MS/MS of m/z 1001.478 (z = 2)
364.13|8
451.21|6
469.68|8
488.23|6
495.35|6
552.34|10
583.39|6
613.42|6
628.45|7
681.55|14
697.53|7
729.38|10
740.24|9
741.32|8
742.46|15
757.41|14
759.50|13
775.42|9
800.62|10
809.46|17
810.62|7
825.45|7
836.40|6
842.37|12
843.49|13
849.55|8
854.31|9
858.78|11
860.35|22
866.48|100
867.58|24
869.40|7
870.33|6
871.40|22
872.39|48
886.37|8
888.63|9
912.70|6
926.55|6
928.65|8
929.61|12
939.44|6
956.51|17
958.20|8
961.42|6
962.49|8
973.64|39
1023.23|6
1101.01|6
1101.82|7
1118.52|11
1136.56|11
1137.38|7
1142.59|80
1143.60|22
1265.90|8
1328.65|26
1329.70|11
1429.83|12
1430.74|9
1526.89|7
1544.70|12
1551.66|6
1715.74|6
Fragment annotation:
ion	m/z
y(3)	451.21
y(4)	552.34
y(5)	681.55
y(6)	809.46
y(6) M+1	810.62
b(7)-H2O	842.37
b(7)-NH3	843.49
b(7)	860.35
y(7)	866.48
y(7) M+1	867.58
y(14)++	886.37
y(8)-H2O	961.42
y(8)-NH3	962.49
b(9)-H2O	1118.52
b(9)	1136.56
b(9) M+1	1137.38
y(9)	1142.59
y(9) M+1	1143.60
y(10)	1328.65
y(10) M+1	1329.70
y(11)	1429.83
y(11) M+1	1430.74
y(12)-H2O	1526.89
y(12)	1544.70
b(13)	1551.66
Call: TENLDTWYLGQETYIR
Estimated confidence: 99%
Modifications: none
Elemental formula: C90H132N22O30
Matched intensity: 53%

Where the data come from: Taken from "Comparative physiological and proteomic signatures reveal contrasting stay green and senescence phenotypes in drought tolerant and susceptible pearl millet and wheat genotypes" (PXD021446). Species in the dataset: Triticum aestivum and [Pennisetum] glaucum subsp. monodii. Comparative physiological and proteomic study of drought stress responses in drought-tolerant and susceptible genotypes of pearl millet (843-22B, ICTP8203) and wheat (White Fife, TRI 5630). Roots, leaves and seeds were collected from well-watered control and drought-stressed plants with four biological replicates per condition to define stay-green and senescence proteome signatures. Recorded for this sample: extract: total protein, SDS-PAGE pre-fractionated, in-gel tryptic digest. Digestion: trypsin. The measurements used LTQ Orbitrap Elite as the mass spectrometer and CID for fragmentation. Fragment masses are of low resolution, good to about 0.5 m/z.